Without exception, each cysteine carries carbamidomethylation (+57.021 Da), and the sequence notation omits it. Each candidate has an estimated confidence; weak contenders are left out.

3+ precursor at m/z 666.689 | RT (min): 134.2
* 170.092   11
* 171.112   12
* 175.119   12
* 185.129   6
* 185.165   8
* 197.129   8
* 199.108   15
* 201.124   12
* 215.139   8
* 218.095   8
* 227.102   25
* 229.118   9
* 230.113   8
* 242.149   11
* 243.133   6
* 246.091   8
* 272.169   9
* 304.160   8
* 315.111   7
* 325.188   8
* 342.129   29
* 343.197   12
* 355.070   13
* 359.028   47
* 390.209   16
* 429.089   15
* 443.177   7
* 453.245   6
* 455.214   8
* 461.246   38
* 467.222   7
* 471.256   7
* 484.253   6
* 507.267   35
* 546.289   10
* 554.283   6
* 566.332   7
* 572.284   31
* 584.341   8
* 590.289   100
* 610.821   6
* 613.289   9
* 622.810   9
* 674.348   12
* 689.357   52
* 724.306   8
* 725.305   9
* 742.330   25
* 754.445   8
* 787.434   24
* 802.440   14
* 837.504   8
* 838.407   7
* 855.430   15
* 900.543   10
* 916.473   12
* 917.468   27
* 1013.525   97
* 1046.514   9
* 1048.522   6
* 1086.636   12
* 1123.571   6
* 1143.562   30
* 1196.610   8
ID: GALTQIGLTPEDLVEATNR (99%)
Modified residues: none
Elemental formula: C85H144N24O31
Calculated monoisotopic mass: 1997.0429 Da
Explained intensity: 55%
Bond coverage: 14 of 18
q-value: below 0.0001
Source protein: Heterodisulfide reductase (hdrD, O67093)
Order not shown by the fragments: G1-L3, G7-L8, T17-N18
Annotated peaks: 171.11 [int IG]; 175.12 [y1]; 185.13 [int AL]; 197.13 [int LT-H2O]; 199.11 [int TP]; 201.12 [int DL-CO]; 215.14 [int LT]; 227.10 [int PE]; 229.12 [int DL]; 230.11 [int TQ]; 242.15 [b3]; 325.19 [b4-H2O]; 342.13 [int PED]; 343.20 [b4]; 390.21 [y3]; 443.18 [int TPED]; 453.25 [b5-H2O]; 455.21 [int PEDL]; 461.25 [y4]; 471.26 [b5]; 554.28 [int PEDLV]; 566.33 [b6-H2O]; 572.28 [y10++]; 584.34 [b6]; 590.29 [y5]; 622.81 [y11++]; 689.36 [y6]; 754.45 [b8]; 802.44 [y7]; 917.47 [y8]; 1046.51 [y9]; 1143.56 [y10]; 1196.61 [b12]

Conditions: Species: Aquifex aeolicus. Sample details: strain: VF5; material: cells; medium: SME mineral medium with thiosulfate under H2/CO2; time: late exponential phase; extract: total protein extract (5% SDS), S-Trap digestion. Protease for the digest: trypsin. How were the spectra acquired? On Q Exactive, using HCD.